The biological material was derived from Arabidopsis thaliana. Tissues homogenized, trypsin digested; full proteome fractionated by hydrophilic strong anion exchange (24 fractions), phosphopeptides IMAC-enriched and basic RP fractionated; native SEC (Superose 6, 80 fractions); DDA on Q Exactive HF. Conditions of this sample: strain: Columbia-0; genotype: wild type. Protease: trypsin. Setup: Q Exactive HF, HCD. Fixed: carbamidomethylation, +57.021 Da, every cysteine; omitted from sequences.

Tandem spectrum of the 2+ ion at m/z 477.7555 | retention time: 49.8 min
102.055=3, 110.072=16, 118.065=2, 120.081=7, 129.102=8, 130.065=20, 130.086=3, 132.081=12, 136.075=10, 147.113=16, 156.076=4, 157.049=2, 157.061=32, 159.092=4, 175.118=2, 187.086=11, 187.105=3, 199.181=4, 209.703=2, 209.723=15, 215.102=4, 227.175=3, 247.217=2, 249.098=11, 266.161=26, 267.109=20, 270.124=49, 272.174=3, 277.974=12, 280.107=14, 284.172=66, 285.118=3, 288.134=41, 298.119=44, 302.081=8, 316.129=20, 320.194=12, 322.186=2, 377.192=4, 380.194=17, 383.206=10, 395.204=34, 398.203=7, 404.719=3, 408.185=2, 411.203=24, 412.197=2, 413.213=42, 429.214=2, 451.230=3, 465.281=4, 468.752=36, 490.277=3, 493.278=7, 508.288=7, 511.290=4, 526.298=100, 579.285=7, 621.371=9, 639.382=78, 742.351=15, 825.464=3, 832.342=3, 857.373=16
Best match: EWIIEHK - very strong, 99%
Chemical formula: C45H67N11O12; Monoisotopic mass: 953.4971 Da; Precursor error: -0.6 ppm; Bonds covered: 6 of 6; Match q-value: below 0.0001; Measured neutral mass: 953.496 Da
Annotated peaks: 102.055 = a1, 110.072 = imm. H, 129.102 = y1-H2O, 130.086 = y1-NH3, 147.113 = y1, 159.092 = imm. W, 199.181 = int. II-CO, 227.175 = int. II, 249.098 = int. EH-H2O, 266.161 = y2-H2O, 267.109 = int. EH, 284.172 = y2, 288.134 = a2, 298.119 = b2-H2O, 316.129 = b2, 320.194 = y5 2+, 380.194 = int. IEH, 395.204 = y3-H2O, 404.719 = y6-NH3 2+, 411.203 = b3-H2O, 413.213 = y3, 429.214 = b3, 468.752 = parent-H2O 2+, 493.278 = int. IIEH, 508.288 = y4-H2O, 526.298 = y4, 621.371 = y5-H2O, 639.382 = y5, 825.464 = y6
Probable co-eluting peptide: VDYQEFR/2 at m/z 478.73, with 175.118 = y1, 215.102 = b2, 322.186 = y2, 451.230 = y3, 579.285 = y4, 742.351 = y5, 857.373 = y6